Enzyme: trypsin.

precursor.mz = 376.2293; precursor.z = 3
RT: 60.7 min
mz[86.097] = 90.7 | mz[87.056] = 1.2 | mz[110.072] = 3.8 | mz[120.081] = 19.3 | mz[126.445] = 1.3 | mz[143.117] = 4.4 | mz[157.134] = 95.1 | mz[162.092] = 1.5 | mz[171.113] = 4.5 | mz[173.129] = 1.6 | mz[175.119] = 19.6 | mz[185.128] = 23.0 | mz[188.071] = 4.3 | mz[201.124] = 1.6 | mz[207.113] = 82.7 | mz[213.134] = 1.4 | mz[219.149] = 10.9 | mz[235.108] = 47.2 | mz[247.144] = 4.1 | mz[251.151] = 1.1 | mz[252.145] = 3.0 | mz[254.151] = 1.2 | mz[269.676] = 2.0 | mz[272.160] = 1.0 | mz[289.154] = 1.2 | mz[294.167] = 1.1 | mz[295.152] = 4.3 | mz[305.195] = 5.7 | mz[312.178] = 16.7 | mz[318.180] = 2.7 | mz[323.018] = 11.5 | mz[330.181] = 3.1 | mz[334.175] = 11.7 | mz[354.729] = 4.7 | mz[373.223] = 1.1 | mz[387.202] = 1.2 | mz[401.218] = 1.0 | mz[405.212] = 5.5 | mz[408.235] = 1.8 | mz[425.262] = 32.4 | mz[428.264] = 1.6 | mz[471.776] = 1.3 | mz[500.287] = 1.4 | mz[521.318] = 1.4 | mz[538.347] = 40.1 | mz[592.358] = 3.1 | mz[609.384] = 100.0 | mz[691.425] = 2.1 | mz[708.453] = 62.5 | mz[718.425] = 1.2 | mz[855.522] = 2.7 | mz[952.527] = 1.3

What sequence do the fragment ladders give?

Precursor (3+) at m/z 376.2293: neutral mass 1125.666 Da.

y ladder, read from the C-terminal end, beginning with water plus a proton (19.018):
y1 175.119: +156.101 = R
y2 312.178: +137.059 = H
y3 425.262: +113.084 = L/I
y4 538.347: +113.085 = L/I
y5 609.384: +71.037 = A
y6 708.453: +99.069 = V
y7 855.522: +147.069 = F
Between the last y ion and the whole peptide (MH+): 271.15 = a gap that this step does not resolve

Reading from the N-terminal end, the b series starts at a proton (1.007):
b2 185.128: +184.121 = maybe A + L/I; order not shown
b3 272.160: +87.032 = S

So far the sequence reads [gap 184.121]SFVALLHR, with masses in place of the unread parts. I and L are not distinguished.

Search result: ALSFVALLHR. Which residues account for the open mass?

- AL: calculated 184.121, observed 184.121
Total: 1125.666 Da calculated, 1125.666 Da from the precursor.

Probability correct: 0.99
Fragment annotation:
175.119	y1
312.178	y2
425.262	y3
213.134	y3^2
538.347	y4
269.676	y4^2
609.384	y5
305.195	y5^2
708.453	y6
354.729	y6^2
855.522	y7
428.264	y7^2
471.776	y8^2
185.128	b2
272.160	b3
294.167	y2-18
295.152	y2-17
408.235	y3-17
521.318	y4-17
592.358	y5-17
691.425	y6-17
254.151	b3-18
401.218	b4-18
500.287	b5-18
157.134	a2
143.117	VA-28 internal
171.113	VA internal
173.129	LS-28 internal
201.124	LS internal
207.113	SF-28 internal
219.149	FV-28 internal
235.108	SF internal
247.144	FV internal
251.151	LH internal
318.180	FVA internal
334.175	SFV internal
405.212	SFVA internal
86.097	imm(L/I)
110.072	imm(H)
120.081	imm(F)